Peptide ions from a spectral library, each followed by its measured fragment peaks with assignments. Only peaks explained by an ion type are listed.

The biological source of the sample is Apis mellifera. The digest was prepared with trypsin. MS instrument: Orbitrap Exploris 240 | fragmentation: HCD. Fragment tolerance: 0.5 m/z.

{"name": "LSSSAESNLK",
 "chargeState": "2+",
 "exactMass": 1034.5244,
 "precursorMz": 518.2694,
 "peaks": [[129.19, 0.52, "y(1)-H2O"], [147.19, 0.58, "y(1)"], [173.22, 1.00, "a(2)"], [183.20, 0.48, "b(2)-H2O"], [201.21, 0.74, "b(2)"], [260.28, 0.21, "y(2)"], [270.21, 0.24, "b(3)-H2O"], [288.21, 0.12, "b(3)"], [357.20, 0.25, "b(4)-H2O"], [374.33, 0.28, "y(3)"], [375.24, 0.11, "b(4)"], [461.32, 0.50, "y(4)"], [462.34, 0.18, "y(4) isotope"], [572.37, 0.14, "y(5)-H2O"], [590.36, 0.43, "y(5)"], [661.43, 0.45, "y(6)"], [748.48, 0.34, "y(7)"], [749.43, 0.19, "y(7) isotope"], [835.46, 0.91, "y(8)"], [836.51, 0.34, "y(8) isotope"], [922.57, 0.58, "y(9)"], [923.57, 0.34, "y(9) isotope"]]}
How sure: high, 99%

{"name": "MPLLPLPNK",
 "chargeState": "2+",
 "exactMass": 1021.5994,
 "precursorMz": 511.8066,
 "peaks": [[129.24, 0.36, "y(1)-H2O"], [147.19, 0.28, "y(1)"], [201.16, 0.27, "a(2)"], [211.23, 0.73, "b(2)-H2O"], [229.17, 0.80, "b(2)"], [243.16, 0.17, "y(2)-H2O"], [261.10, 0.18, "y(2)"], [324.26, 0.59, "b(3)-H2O"], [340.25, 0.17, "y(3)-H2O"], [341.28, 0.28, "y(3)-NH3 or y(6)^2"], [342.27, 0.62, "b(3)"], [358.20, 1.00, "y(3)"], [359.22, 0.18, "y(3) isotope"], [437.33, 0.19, "b(4)-H2O"], [568.36, 0.44, "y(5)"], [681.52, 0.25, "y(6)"]]}
How sure: high, 99%

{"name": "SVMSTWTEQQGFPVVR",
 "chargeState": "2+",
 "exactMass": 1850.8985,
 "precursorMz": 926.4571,
 "peaks": [[175.19, 0.48, "y(1)"], [187.18, 0.59, "b(2)"], [257.20, 0.28, "y(2)-NH3"], [274.21, 0.23, "y(2)"], [300.25, 0.21, "b(3)-H2O"], [373.23, 0.26, "y(3)"], [453.29, 0.36, "y(4)-NH3"], [470.29, 1.00, "y(4)"], [471.33, 0.26, "y(4) isotope"], [617.29, 0.19, "y(5)"], [674.49, 0.56, "y(6)"], [675.47, 0.20, "y(6) isotope"], [802.52, 0.27, "y(7)"], [930.52, 0.47, "y(8)"], [931.48, 0.20, "y(8) isotope"], [1059.60, 0.39, "y(9)"], [1060.62, 0.20, "y(9) isotope"], [1160.71, 0.65, "y(10)"], [1346.80, 0.26, "y(11)"], [1347.80, 0.26, "y(11) isotope"], [1534.91, 0.24, "y(13)"]]}
How sure: high, 99%

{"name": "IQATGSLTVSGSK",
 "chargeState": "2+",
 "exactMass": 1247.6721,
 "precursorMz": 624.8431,
 "peaks": [[129.23, 0.15, "y(1)-H2O"], [147.17, 0.12, "y(1)"], [214.19, 0.08, "a(2)"], [216.20, 0.06, "y(2)-H2O"], [225.17, 0.44, "b(2)-NH3"], [234.19, 0.08, "y(2)"], [242.23, 1.00, "b(2)"], [291.22, 0.18, "y(3)"], [313.29, 0.27, "b(3)"], [378.26, 0.61, "y(4)"], [379.23, 0.13, "y(4) isotope"], [460.28, 0.06, "y(5)-NH3"], [477.34, 0.32, "y(5)"], [478.31, 0.07, "y(5) isotope"], [495.35, 0.11, "y(11)-H2O^2"], [578.39, 0.40, "y(6)"], [579.31, 0.09, "y(6) isotope"], [691.46, 0.16, "y(7)"], [778.56, 0.13, "y(8)"], [835.52, 0.34, "y(9)"], [836.50, 0.13, "y(9) isotope"], [936.57, 0.43, "y(10)"], [937.55, 0.17, "y(10) isotope"], [989.64, 0.17, "y(11)-H2O"], [1007.66, 0.77, "y(11)"], [1008.61, 0.37, "y(11) isotope"], [1118.67, 0.14, "y(12)-NH3"], [1119.74, 0.06, "y(12)-NH3 isotope"]]}
How sure: high, 99%